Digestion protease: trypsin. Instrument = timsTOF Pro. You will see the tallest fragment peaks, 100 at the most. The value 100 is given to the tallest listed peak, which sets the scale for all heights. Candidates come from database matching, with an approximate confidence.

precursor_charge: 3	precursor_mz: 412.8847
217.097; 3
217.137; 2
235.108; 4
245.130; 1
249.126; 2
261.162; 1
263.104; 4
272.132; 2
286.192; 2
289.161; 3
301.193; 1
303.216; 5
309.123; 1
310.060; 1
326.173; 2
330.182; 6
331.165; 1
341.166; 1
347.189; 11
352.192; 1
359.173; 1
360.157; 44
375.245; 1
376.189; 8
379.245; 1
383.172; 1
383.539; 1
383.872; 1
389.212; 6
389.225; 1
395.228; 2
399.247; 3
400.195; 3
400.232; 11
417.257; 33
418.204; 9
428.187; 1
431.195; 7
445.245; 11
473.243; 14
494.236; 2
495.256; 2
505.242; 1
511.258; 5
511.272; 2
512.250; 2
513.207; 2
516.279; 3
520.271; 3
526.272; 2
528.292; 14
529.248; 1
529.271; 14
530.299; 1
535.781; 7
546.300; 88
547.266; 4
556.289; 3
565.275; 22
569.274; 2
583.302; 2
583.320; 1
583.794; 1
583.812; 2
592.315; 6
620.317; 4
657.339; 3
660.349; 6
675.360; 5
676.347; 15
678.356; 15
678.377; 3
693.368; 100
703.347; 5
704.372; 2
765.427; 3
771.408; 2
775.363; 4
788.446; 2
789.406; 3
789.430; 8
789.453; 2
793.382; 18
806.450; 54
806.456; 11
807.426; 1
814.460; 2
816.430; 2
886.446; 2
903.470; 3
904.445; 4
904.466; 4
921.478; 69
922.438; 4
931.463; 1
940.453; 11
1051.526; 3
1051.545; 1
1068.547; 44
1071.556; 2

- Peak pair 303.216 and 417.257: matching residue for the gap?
  The spacing comes out at 114.041. That corresponds to asparagine (N), residue mass 114.043.

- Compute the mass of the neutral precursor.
  Subtract 1.00728 from the m/z and multiply the result by 3: 1235.632 Da.

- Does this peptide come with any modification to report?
  None.

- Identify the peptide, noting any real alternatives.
  APFDLFENRK
Reliability: high
Also possible: none in contention

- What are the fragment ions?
  internal-FD-CO	235.108
internal-PF	245.130
internal-LF	261.162
internal-FD	263.104
y2-NH3	286.192
y2	303.216
y5(2+)	347.189
internal-PFD	360.157
internal-FDL	376.189
y3-H2O	399.247
internal-ENR	400.195
y3-NH3	400.232
y3	417.257
b4	431.195
internal-PFDL	473.243
b5-H2O	526.272
y4-H2O	528.292
y4-NH3	529.271
y4	546.300
internal-FENR	547.266
y9(2+)	583.302
y5-H2O	675.360
y5-NH3	676.347
y5	693.368
y6-H2O	788.446
y6-NH3	789.430
y6	806.450
y7-H2O	903.470
y7-NH3	904.445
y7	921.478
y8-NH3	1051.526
y8	1068.547

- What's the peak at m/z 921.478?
  m/z: 921.478 | Ion: y7 | Description: the last 7 residues (DLFENRK), charge 1+

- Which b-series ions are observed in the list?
  b4.